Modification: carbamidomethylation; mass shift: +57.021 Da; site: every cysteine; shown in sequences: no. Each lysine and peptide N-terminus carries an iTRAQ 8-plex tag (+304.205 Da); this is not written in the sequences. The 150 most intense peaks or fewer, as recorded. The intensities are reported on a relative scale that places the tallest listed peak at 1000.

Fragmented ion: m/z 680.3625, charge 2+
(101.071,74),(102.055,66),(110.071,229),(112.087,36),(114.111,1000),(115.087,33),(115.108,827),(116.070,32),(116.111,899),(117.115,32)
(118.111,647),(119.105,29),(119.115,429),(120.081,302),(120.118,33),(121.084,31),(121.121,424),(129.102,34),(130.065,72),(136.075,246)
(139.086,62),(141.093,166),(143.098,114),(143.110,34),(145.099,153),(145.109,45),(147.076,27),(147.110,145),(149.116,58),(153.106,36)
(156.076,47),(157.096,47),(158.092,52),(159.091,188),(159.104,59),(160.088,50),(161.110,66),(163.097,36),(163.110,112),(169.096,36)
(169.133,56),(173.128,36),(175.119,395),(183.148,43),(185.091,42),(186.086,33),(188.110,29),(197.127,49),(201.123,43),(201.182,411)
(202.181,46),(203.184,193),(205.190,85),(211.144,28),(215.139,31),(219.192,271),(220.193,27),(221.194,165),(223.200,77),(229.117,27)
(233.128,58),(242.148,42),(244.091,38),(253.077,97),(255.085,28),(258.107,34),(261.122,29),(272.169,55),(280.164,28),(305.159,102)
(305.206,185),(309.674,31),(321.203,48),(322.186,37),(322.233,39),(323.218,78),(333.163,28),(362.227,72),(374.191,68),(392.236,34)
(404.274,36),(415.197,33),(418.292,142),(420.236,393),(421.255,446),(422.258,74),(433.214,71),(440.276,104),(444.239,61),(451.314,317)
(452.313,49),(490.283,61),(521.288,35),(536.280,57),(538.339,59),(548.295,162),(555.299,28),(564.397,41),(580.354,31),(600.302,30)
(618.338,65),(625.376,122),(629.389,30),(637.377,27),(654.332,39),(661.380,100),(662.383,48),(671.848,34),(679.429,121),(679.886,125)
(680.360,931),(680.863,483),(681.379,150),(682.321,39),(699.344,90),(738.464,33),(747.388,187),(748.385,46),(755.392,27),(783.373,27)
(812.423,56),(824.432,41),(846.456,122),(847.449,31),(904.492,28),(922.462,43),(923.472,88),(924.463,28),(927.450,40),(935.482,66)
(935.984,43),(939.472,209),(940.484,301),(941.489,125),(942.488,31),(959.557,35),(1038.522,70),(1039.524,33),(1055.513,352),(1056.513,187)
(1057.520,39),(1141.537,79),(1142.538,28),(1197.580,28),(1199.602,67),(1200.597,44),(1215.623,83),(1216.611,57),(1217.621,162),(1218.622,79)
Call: DQIYDVFR
Reliability: 0.99
Modified residues: only the fixed ones
Error: -2.4 ppm
Backbone bonds with an ion: 7 of 7
Residues the ladder does not order: none
Interpreted peaks:
- 114.111: reporter ion
- 680.360: p++
- 116.111: reporter ion
- 115.108: reporter ion
- 118.111: reporter ion
- 680.863: p++ isotope
- 421.255: y3
- 119.115: reporter ion
- 121.121: reporter ion
- 175.119: y1
- 420.236: b1
- 940.484: y7
- 136.075: imm Y
- 939.472: b5
- 548.295: b2
- 941.489: y7 isotope
- 305.159: y2-NH3
- 661.380: b3
- 699.344: y5
- 923.472: y7-NH3
- 101.071: imm Q
- 422.258: y3 isotope
- 1038.522: b6
- 536.280: y4
- 812.423: y6
- 158.092: y1-NH3
- 662.383: b3 isotope
- 922.462: y7-H2O
- 824.432: b4
- 682.321: y5-NH3
- 322.186: y2
- 112.087: imm R-NH3
- 671.848: p-NH3++
- 392.236: a1
- 120.118: reporter ion
- 1039.524: b6 isotope
- 117.115: reporter ion
- 942.488: y7 2nd isotope
- 119.105: reporter ion

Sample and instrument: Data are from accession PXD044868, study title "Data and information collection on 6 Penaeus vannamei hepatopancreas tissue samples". Taxon: Penaeus vannamei. The sample: material: hepatopancreas; treatment: white spot syndrome virus infection; time: 12 h post infection. The protein sample was treated with trypsin for digestion. Measurements were performed with Q Exactive HF as the instrument.